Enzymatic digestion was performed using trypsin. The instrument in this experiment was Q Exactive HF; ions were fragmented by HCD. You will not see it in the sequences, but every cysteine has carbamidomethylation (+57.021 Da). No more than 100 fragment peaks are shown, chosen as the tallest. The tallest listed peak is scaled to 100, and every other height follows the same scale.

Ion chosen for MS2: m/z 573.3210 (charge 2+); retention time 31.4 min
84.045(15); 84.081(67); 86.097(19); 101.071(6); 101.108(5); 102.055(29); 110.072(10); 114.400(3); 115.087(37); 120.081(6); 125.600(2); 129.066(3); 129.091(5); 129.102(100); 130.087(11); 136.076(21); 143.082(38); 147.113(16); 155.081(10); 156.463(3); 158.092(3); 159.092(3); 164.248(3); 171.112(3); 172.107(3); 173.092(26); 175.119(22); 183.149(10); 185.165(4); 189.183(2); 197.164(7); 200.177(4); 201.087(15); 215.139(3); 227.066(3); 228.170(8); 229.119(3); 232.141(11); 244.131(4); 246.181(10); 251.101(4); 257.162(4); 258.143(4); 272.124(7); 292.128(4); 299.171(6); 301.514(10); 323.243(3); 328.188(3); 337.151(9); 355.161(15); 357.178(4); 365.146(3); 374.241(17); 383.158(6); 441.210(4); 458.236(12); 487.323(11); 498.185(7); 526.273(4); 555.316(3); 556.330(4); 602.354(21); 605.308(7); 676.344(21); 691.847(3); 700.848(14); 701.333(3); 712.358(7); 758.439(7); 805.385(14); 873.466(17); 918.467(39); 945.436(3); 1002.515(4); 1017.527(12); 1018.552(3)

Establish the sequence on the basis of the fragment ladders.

The neutral mass of the precursor (m/z 573.3210, 2+) is 1144.627 Da.

y-ion ladder, read starting at the C-terminus, from H2O plus a proton (19.018):
y1 175.119: +156.101 = R
y2 232.141: +57.022 = G
y4 458.236: +226.095 = a gap that fits E + P (order open)
y5 605.308: +147.072 = F
y6 676.344: +71.036 = A
y7 805.385: +129.041 = E
y8 918.467: +113.082 = L/I
y9 1017.527: +99.060 = V
Going from the last y ion to the whole peptide (MH+): 128.11 = K

So far the sequence reads KVLEAF<226.095>GR, with masses in place of the unread parts. I and L are not distinguished.

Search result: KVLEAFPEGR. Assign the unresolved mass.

PE accounts for the 226.095 gap (calc. 226.095).
Calculated mass 1144.624 Da; observed 1144.627 Da.

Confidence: 0.99
Annotation: {"y1+": 175.119, "y2+": 232.141, "y4+": 458.236, "y5+": 605.308, "y6+": 676.344, "y7+": 805.385, "y8+": 918.467, "y9+": 1017.527, "b2+": 228.170, "y1-NH3+": 158.092, "y4-NH3+": 441.210, "b3-H2O+": 323.243, "a1+": 101.108, "a2+": 200.177, "E-H2O immonium": 84.045, "K-NH3 immonium": 84.081, "L/I immonium": 86.097, "E immonium": 102.055, "F immonium": 120.081}